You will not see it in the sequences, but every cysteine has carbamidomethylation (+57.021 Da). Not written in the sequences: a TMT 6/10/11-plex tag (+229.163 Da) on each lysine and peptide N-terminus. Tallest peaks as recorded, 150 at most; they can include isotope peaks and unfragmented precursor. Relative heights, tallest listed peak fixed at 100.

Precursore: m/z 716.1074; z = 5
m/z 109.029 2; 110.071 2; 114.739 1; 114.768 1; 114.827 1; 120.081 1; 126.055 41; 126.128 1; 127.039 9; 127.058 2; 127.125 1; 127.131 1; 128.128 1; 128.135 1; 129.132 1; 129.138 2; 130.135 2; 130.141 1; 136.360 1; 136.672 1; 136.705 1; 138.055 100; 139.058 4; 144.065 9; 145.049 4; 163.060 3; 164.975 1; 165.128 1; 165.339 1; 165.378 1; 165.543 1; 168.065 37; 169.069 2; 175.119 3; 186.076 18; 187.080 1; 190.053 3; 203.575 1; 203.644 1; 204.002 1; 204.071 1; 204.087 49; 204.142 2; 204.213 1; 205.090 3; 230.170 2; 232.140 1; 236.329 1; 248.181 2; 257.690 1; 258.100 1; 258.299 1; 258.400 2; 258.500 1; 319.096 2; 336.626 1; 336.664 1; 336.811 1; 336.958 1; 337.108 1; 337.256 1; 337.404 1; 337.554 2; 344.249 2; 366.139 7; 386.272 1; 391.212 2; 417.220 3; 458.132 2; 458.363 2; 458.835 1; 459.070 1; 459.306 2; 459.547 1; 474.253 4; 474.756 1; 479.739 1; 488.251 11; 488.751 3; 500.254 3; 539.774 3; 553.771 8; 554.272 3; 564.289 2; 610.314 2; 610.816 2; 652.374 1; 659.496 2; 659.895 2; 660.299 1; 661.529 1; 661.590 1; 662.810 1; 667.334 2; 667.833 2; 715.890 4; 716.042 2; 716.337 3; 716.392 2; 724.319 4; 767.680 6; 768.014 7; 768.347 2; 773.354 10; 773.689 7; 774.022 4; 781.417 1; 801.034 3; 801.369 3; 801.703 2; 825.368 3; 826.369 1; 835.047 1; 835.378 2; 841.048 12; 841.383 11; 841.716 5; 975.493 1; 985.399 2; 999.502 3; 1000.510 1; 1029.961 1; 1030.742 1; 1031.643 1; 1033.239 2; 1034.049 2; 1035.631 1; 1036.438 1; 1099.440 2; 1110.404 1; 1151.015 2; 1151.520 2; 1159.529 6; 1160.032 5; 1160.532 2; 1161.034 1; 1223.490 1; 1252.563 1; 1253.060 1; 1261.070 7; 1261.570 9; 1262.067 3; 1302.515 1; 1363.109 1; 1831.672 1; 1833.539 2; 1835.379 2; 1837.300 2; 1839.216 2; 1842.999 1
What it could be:
- RHEEGHMLN(HexNAc3Hex4)CTCFGQGR as its M+1 isotope (confidence 90%)
Calculated mass: 3574.4960 Da | Intensity explained: 65% | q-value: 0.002 | Source protein: Fibronectin (Fn1, P11276) | Residues: 534-550 | Neutral mass: 3575.501 Da (M+1 peak)
Peak labels: imm. H (110.071), imm. F (120.081), reporter ion (126.128), reporter ion (127.125), reporter ion (127.131), reporter ion (128.128), reporter ion (128.135), reporter ion (129.132), reporter ion (129.138), reporter ion (130.135), reporter ion (130.141), ox HexNAc fragment (138.055), ox HexNAc fragment 13C (139.058), ox HexNAc fragment (144.065), ox HexNAc-2H2O (168.065), ox HexNAc-2H2O 13C (169.069), y1+ (175.119), ox HexNAc-H2O (186.076), ox HexNAc-H2O 13C (187.080), ox HexNAc (204.087), ox HexNAc 13C (205.090), tag ion (230.170), y2+ (232.140), ox HexHexNAc (366.139), b1+ (386.272), b4++ (391.212), y4+ (417.220), b6++ (488.251), b6++ 13C (488.751), b7++ (553.771), b7++ 13C (554.272), y5+ (564.289), b8++ (610.314), b8++ 13C (610.816), b9++ (667.334), b9++ 13C (667.833), y6+ (724.319), Y0+++ (773.354), Y0+++ 13C (773.689), Y0+++ 13C2 (774.022), b4+ (781.417), y7+ (825.368), y7+ 13C (826.369), Y1+++ (841.048), Y1+++ 13C (841.383), Y1+++ 13C2 (841.716), b6+ (975.493), y8+ (985.399), y9+ (1099.440), Y0++ (1159.529), Y0++ 13C (1160.032), Y0++ 13C2 (1160.532), Y0++ 13C3 (1161.034), Y1++ (1261.070), Y1++ 13C (1261.570), Y1++ 13C2 (1262.067)

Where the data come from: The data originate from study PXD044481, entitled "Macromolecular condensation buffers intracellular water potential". This one is from Mus musculus. Experimental condition: material: primary lung fibroblasts; tmt channels: control, hypoosmotic, hyperosmotic, low temperature, high temperature (duplicates) mixed in one run. Cleavage enzyme: trypsin. Instrument: Q Exactive, HCD.